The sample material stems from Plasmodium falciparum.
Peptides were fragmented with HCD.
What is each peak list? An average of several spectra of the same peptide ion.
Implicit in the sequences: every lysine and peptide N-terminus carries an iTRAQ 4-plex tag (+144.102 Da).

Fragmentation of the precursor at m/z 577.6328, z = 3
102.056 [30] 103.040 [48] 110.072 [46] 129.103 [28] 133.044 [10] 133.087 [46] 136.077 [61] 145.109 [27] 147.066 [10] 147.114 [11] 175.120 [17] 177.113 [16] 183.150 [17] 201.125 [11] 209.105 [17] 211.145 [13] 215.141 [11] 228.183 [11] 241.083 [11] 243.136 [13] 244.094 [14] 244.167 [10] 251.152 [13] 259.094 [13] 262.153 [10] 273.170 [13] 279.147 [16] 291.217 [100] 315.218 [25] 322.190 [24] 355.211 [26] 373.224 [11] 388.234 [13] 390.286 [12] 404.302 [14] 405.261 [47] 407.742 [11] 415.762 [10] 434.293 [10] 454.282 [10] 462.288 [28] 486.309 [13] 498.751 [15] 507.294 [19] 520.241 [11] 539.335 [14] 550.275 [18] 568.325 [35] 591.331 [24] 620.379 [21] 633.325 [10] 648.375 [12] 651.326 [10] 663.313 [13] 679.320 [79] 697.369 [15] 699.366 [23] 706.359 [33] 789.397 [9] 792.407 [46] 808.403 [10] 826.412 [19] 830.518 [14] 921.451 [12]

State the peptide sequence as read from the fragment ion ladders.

Precursor at m/z 577.6328 and 3+, hence neutral mass 1729.877 Da.

y ladder, starting at 19.018 for water plus a proton, read from the C-terminus:
y1 291.217: +272.199 = K(+144.10)
y2 405.261: +114.044 = N
y3 568.325: +163.064 = Y
y4 697.369: +129.044 = E
y5 826.412: +129.043 = E
Subtracting the last y ion from MH+: 904.47 = an unresolved gap

b ladder as read from the N-terminus, with a proton (1.007) as the base:
b1 273.170: +272.163 = Q with the terminal +144.10
b3 550.275: +277.105 = a gap that may be N + Y (this step gives no order)
b4 679.320: +129.045 = E
b5 792.407: +113.087 = L/I

Given the precursor mass, the b ion at 792.407 and the y ion at 826.412 break bonds that are 113.07 apart: L/I

Sequence with mass gaps: Q[277.105 Da]ELLEEYNK. L stands for leucine or isoleucine, which have the same mass.

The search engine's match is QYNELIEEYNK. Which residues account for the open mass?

277.105 Da is YN, whose residues add up to 277.106.
Its calculated mass is 1729.877 Da, and the precursor gives 1729.877.

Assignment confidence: high, 99%
Ions assigned: 291.217: y1+ | 405.261: y2+ | 568.325: y3+ | 697.369: y4+ | 826.412: y5+ | 273.170: b1+ | 550.275: b3+ | 679.320: b4+ | 792.407: b5+ | 388.234: y2-NH3+ | 808.403: y5-H2O+ | 651.326: a4+ | 520.241: int YNEL | 102.056: immonium E | 136.077: immonium Y | 145.109: tag ion